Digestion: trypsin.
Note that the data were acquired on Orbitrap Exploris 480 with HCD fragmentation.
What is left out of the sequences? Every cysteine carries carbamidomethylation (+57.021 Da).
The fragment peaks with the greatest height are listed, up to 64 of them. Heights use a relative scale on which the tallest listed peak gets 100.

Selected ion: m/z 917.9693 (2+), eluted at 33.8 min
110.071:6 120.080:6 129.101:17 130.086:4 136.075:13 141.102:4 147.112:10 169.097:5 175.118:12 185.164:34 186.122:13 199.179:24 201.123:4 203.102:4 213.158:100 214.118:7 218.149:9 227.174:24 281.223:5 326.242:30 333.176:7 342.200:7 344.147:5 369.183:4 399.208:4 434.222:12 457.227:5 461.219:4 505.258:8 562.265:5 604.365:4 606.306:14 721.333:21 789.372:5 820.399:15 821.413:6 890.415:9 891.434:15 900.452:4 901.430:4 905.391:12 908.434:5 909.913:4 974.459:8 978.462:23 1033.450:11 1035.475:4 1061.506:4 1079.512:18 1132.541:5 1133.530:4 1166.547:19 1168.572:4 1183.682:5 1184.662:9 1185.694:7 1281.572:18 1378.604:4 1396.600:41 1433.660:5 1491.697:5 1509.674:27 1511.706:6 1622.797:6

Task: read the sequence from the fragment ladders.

In neutral form, the 2+ precursor at m/z 917.9693 has a mass of 1833.924 Da.

y-ion ladder, read starting at the C-terminus, from H2O plus a proton (19.018):
y1 147.112: +128.094 = K
y2 218.149: +71.037 = A
y3 333.176: +115.027 = D
y4 434.222: +101.046 = T
y5 505.258: +71.036 = A
y6 606.306: +101.048 = T
y7 721.333: +115.027 = D
y8 820.399: +99.066 = V
y9 891.434: +71.035 = A
y10 978.462: +87.028 = S
y11 1079.512: +101.050 = T
y12 1166.547: +87.035 = S
y13 1281.572: +115.025 = D
y14 1396.600: +115.028 = D
y15 1509.674: +113.074 = L/I
From the last y ion to the whole peptide (MH+): 325.26 = a gap, left open

b ladder, read from the N-terminal end, beginning with a proton (1.007):
b2 213.158: +212.151 = a mass that would fit L/I + V
b3 326.242: +113.084 = L/I

Sequence with mass gaps: [gap 212.151]LLDDSTSAVDTATDAK. Any L could be I.

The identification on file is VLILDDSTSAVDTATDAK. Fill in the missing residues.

Gap 212.151 -> VL (212.152)
Whole peptide: calculated 1833.921 Da, measured 1833.924.

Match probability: 99%
Assignments:
147.11,y1
218.15,y2
333.18,y3
434.22,y4
505.26,y5
606.31,y6
721.33,y7
820.40,y8
891.43,y9
978.46,y10
1079.51,y11
1166.55,y12
1281.57,y13
1396.60,y14
1509.67,y15
213.16,b2
326.24,b3
129.10,y1-H2O
130.09,y1-NH3
201.12,y2-NH3
1061.51,y11-H2O
185.16,a2
199.18,LI-CO internal
227.17,LI internal
342.20,ILD internal
457.23,ILDD internal